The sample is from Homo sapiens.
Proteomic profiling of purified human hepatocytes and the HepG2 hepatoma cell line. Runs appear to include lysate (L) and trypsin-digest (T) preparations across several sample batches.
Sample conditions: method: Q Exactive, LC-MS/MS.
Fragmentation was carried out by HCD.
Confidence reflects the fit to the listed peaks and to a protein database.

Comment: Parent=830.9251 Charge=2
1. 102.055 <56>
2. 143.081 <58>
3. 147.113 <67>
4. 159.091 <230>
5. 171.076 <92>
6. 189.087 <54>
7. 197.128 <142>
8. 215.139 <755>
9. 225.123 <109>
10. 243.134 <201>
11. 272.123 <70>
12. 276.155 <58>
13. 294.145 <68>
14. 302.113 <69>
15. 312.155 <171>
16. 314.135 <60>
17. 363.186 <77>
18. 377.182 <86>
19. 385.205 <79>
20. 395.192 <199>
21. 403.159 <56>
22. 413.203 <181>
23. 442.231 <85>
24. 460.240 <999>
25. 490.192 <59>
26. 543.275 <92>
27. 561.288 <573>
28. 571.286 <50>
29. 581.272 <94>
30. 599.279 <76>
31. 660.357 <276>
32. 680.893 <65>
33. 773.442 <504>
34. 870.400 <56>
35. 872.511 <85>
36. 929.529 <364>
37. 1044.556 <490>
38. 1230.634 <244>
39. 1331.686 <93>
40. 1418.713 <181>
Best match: EISTWDGVIVTPSEK
Conf.: 0.99
Could also be: nothing close
PTMs: none
Elemental formula: C74H117N17O26
Monoisotopic mass: 1659.8356 Da
Error: +0.0 ppm
Explained intensity: 90%
Cleavages seen: 13 of 14
Source protein: Interleukin enhancer-binding factor 2 (ILF2, Q12905)
Observed mass: 1659.836 Da
Residues the ladder does not order: E1-I2
Fragment assignments: 102.06 is a1; 147.11 is y1; 159.09 is immonium W; 171.08 is int. ST-H2O; 189.09 is int. ST; 215.14 is a2; 225.12 is b2-H2O; 243.13 is b2; 272.12 is int. DGV; 276.16 is y2; 302.11 is int. WD; 312.16 is b3-H2O; 314.14 is int. PSE; 363.19 is y3; 385.21 is int. DGVI; 403.16 is int. TWD; 413.20 is b4-H2O; 442.23 is y4-H2O; 460.24 is y4; 490.19 is int. STWD; 543.28 is y5-H2O; 561.29 is y5; 599.28 is b5-H2O; 660.36 is y6; 773.44 is y7; 870.40 is b8-H2O; 872.51 is y8; 929.53 is y9; 1044.56 is y10; 1230.63 is y11; 1331.69 is y12; 1418.71 is y13